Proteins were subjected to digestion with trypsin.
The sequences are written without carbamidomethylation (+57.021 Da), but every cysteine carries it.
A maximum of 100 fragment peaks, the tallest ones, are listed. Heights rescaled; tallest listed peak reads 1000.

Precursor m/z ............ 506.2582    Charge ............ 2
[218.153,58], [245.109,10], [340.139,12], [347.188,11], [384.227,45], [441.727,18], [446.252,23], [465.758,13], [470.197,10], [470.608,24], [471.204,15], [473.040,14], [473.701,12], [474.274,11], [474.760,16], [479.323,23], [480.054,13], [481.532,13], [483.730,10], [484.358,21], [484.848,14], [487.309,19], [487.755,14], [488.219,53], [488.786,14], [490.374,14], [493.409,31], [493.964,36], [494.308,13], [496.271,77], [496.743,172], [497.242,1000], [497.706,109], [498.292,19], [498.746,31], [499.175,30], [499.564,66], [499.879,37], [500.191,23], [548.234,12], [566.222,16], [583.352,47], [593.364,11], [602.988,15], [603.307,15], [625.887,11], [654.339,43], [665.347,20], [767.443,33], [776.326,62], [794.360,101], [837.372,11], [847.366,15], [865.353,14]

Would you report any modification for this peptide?
None.

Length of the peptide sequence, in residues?
The peptide is 9 residues long.

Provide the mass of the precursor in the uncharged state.
The m/z less the proton mass (1.00728), all multiplied by 2, is 1010.502 Da.

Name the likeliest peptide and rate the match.
EDLAHVEAK
Match confidence: confident

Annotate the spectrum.
218.15 (y2) | 347.19 (y3) | 446.25 (y4) | 654.34 (y6) | 767.44 (y7) | 384.23 (y7^2) | 441.73 (y8^2) | 665.35 (b6) | 794.36 (b7) | 340.14 (b3-18) | 548.23 (b5-18) | 776.33 (b7-18) | 847.37 (b8-18) | 497.24 (prec-18^2)

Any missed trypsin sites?
No missed cleavages.

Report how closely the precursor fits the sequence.
Computed m/z 506.2589, giving -1.4 ppm error.